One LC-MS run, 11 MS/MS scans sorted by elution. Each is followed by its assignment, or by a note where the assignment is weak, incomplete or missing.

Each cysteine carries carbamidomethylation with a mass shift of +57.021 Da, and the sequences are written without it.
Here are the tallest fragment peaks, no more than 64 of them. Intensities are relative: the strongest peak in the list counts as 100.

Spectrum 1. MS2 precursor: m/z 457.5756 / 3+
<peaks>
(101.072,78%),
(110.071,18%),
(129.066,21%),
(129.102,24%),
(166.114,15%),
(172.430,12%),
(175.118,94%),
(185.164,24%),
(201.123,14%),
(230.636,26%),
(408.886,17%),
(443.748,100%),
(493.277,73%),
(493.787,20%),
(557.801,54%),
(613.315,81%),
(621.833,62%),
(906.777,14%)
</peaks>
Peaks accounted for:
y1: 175.118
y7^2: 443.748
y8^2: 493.277
y9^2: 557.801
y10^2: 621.833
b2: 129.066
y10-NH3^2: 613.315
a2: 101.072
Interpretation: GAQEVGERLQQR (high)
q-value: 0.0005; Residues the ladder does not order: G1-A2, G6-Q11

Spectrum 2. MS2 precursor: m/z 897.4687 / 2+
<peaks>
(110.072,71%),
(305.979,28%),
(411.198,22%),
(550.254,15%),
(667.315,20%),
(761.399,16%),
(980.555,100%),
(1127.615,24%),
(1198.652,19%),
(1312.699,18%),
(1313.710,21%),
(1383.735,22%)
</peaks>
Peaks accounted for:
y9: 980.555
y10: 1127.615
y11: 1198.652
y12: 1312.699
y13: 1383.735
b4: 411.198
b7: 667.315
b11^2: 550.254
immonium H: 110.072
y12+i: 1313.710
Interpretation: SSVHANAFPSTPVNPLR (high)
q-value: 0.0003; Residues the ladder does not order: S1-H4, P9-T11, P12-R17

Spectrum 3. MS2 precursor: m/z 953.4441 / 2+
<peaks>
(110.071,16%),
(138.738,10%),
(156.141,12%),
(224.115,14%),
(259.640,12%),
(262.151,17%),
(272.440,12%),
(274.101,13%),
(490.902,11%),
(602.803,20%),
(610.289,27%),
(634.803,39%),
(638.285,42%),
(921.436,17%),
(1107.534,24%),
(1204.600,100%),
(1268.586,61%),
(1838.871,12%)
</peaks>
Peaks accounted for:
y2: 262.151
y10: 1268.586
y10^2: 634.803
b3: 274.101
b6: 638.285
y9-CH4SO: 1107.534
y10-CH4SO^2: 602.803
a6: 610.289
precursor-CH4SO^2: 921.436
immonium H: 110.071
Interpretation: DASLNHPPYM(ox)PYLESR (low)

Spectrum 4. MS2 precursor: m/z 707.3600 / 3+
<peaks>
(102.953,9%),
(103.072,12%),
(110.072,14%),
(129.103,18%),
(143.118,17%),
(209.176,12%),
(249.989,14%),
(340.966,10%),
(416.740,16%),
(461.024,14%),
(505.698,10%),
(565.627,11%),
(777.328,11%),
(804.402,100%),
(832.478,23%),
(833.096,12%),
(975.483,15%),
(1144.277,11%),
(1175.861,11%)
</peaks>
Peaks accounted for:
y6: 832.478
y6^2: 416.740
y14^2: 804.402
y18^2: 975.483
a2: 143.118
immonium H: 110.072
Interpretation: GLGGEVPGSHQGPDPYRQLR (low)

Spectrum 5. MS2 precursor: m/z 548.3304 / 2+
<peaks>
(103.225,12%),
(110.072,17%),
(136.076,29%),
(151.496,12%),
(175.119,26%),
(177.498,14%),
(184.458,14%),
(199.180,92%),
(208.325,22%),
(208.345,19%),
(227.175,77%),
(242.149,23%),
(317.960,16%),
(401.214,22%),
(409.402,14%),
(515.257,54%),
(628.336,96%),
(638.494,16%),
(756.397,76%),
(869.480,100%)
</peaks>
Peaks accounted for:
y1: 175.119
y3: 401.214
y4: 515.257
y5: 628.336
y6: 756.397
y7: 869.480
b2: 227.175
a2: 199.180
internal LQ: 242.149
Interpretation: LLLQINPER (very high)
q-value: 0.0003; Residues the ladder does not order: P7-E8

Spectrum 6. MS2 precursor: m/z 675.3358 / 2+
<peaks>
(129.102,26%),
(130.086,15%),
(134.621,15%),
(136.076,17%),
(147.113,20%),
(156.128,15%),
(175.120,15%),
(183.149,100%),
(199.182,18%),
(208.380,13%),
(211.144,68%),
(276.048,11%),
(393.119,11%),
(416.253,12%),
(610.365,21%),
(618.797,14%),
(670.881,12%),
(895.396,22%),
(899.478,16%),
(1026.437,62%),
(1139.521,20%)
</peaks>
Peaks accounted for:
y1: 147.113
y7: 895.396
y8: 1026.437
y9: 1139.521
y10^2: 618.797
b2: 211.144
y1-H2O: 129.102
y1-NH3: 130.086
a2: 183.149
Interpretation: LPLMECVQMTK (very high)
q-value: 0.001; Residues the ladder does not order: E5-T10

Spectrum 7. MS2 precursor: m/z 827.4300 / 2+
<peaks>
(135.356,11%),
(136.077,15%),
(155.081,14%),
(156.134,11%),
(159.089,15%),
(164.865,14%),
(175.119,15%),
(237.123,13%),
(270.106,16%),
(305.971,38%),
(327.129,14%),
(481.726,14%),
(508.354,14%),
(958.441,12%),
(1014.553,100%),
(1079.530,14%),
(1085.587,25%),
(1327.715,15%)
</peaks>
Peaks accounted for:
y1: 175.119
y9: 1014.553
y10: 1085.587
y12: 1327.715
b2: 155.081
b4: 327.129
internal PGD: 270.106
Interpretation: GPGDLEAPSNLVISER (high)
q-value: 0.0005; Residues the ladder does not order: G1-P2, G3-D4, L5-E6, P8-E15

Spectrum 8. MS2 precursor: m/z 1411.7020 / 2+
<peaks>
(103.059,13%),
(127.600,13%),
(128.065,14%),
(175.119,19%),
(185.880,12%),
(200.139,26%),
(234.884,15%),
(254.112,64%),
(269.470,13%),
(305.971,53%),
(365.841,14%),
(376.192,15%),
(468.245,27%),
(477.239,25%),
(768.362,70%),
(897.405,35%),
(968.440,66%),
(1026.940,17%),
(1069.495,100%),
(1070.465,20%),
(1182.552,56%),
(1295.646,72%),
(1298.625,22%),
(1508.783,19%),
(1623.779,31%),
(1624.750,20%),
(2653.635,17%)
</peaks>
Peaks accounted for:
y1: 175.119
y3: 376.192
y4: 477.239
y6: 768.362
y7: 897.405
y8: 968.440
y9: 1069.495
y10: 1182.552
y11: 1295.646
y13: 1508.783
y14: 1623.779
a2: 200.139
internal PSSPV: 468.245
Interpretation: NLPSSPVFGSNVDNVLLTAEYQTSNR (high)
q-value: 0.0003; Residues the ladder does not order: N1-V12, N14-V15, Y21-Q22, S24-N25

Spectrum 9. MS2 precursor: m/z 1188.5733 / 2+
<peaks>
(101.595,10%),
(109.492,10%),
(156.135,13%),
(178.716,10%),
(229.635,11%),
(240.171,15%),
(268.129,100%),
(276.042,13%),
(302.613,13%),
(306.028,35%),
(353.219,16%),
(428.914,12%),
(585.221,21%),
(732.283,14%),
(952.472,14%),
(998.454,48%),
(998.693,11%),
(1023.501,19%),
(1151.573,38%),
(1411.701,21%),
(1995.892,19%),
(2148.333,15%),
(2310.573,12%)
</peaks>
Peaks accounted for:
y7: 952.472
y8: 1023.501
y9: 1151.573
y11: 1411.701
y16: 1995.892
y16^2: 998.454
b3: 268.129
Interpretation: (ac)-AGPLPDEQDFIQAYEEVREK (high)
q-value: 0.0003; Residues the ladder does not order: A1-P3, P5-D9, F10-I11, Y14-K20

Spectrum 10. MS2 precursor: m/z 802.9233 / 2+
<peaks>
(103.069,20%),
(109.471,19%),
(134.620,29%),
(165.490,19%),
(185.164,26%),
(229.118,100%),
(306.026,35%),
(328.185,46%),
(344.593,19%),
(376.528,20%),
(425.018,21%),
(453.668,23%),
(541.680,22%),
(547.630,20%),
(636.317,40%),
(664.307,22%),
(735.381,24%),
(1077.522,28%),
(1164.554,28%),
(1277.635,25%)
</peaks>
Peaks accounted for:
y5: 636.317
y6: 735.381
y9: 1077.522
y10: 1164.554
y11: 1277.635
b2: 229.118
b3: 328.185
Interpretation: LDVLSNDLVMNMLK (high)
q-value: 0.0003; Residues the ladder does not order: L1-D2, N6-L8, M10-K14

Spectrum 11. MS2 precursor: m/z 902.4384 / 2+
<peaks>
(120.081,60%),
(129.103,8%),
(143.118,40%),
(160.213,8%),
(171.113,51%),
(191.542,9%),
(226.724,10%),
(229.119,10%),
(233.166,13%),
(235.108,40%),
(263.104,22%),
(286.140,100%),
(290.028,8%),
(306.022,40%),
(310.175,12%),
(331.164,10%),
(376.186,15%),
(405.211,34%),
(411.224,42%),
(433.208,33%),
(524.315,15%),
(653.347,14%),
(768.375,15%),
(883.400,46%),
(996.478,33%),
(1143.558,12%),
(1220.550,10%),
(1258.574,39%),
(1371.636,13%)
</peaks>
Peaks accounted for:
y2: 310.175
y3: 411.224
y4: 524.315
y5: 653.347
y6: 768.375
y7: 883.400
y8: 996.478
y9: 1143.558
y10: 1258.574
b2: 171.113
b3: 286.140
b4: 433.208
y1-H2O: 129.103
a2: 143.118
a4: 405.211
internal LD: 229.119
internal DF-CO: 235.108
internal DF: 263.104
internal LDF: 376.186
immonium F: 120.081
Interpretation: GLDFLDFLDDELTYK (very high)
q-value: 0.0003; Residues the ladder does not order: G1-L2, Y14-K15

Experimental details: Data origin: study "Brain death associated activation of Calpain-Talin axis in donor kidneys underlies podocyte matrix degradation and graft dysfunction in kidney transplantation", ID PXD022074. The sample was sourced from Homo sapiens. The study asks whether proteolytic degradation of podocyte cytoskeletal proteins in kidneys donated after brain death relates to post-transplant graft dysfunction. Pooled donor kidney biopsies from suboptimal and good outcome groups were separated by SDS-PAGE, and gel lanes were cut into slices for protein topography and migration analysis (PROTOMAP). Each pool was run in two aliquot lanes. Recorded for this sample: run type: fraction series; material: kidney cortex biopsy, pooled; fraction: gel slice 03. Proteolysis was carried out with trypsin. What were the spectra measured on? Q Exactive HF.